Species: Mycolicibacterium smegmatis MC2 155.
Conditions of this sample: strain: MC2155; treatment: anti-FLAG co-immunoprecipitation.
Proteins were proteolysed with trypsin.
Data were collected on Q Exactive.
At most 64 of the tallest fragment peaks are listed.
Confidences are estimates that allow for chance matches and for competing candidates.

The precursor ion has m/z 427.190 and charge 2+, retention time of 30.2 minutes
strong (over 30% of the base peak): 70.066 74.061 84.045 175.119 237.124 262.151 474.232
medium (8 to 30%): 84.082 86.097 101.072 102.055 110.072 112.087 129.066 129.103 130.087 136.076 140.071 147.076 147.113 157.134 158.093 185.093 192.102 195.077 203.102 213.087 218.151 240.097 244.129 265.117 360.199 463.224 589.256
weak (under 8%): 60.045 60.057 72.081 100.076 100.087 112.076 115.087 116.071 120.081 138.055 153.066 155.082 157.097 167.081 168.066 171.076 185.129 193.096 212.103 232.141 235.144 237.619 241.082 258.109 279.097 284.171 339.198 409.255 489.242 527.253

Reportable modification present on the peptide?
No, nothing to report.

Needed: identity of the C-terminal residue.
R = arginine.

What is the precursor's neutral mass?
Evaluating 2 × (m/z − 1.00728) gives 852.365 Da.

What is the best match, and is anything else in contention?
{"TYDPDSR": 0.95}

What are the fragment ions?
- 237.124: a2
- 74.061: a1
- 262.151: y2
- 474.232: y4
- 70.066: imm P
- 175.119: y1
- 136.076: imm Y
- 158.093: y1-NH3
- 589.256: y5
- 213.087: internal DP
- 112.087: imm R-NH3
- 185.093: internal DP-CO
- 265.117: b2
- 237.619: y4++
- 279.097: internal YD
- 60.045: imm S